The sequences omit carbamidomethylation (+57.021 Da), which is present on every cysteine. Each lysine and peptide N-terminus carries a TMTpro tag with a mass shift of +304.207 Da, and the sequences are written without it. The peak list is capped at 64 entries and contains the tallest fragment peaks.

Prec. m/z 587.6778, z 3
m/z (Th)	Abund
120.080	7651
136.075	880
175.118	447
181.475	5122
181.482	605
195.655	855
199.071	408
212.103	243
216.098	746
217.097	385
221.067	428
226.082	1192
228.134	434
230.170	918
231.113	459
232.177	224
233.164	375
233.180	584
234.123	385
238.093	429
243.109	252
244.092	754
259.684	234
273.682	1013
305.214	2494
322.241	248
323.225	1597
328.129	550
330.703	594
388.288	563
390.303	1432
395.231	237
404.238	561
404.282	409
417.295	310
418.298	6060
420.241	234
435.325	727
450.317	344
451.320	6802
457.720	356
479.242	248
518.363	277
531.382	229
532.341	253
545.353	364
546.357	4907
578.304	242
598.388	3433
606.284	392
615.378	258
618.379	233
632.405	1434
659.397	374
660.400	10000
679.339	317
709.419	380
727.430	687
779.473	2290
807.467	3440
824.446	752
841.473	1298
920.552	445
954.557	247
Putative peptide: IQNFLNEFK
Match confidence: almost certain
Formula: C70[13C]14H131N15[15N]4O21; Intensity explained: 71%; Bonds covered: 8 of 8; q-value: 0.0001; Precursor neutral mass: 1760.012 Da
Fragment assignments: {"451.32": "y1", "598.39": "y2", "727.43": "y3", "841.47": "y4", "954.56": "y5", "418.30": "b1", "546.36": "b2", "660.40": "b3", "807.47": "b4", "920.55": "b5", "709.42": "y3-H2O", "824.45": "y4-NH3", "390.30": "a1", "518.36": "a2", "632.41": "a3", "779.47": "a4", "216.10": "internal NE-CO", "226.08": "internal NE-H2O", "228.13": "internal LN", "243.11": "internal QN", "244.09": "internal NE", "120.08": "Imm-F", "305.21": "tag ion"}

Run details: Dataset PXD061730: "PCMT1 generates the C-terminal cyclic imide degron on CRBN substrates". Organisms in this study: Homo sapiens and Mus musculus. Enzyme used for proteolysis: trypsin. Setup: Orbitrap Eclipse, HCD.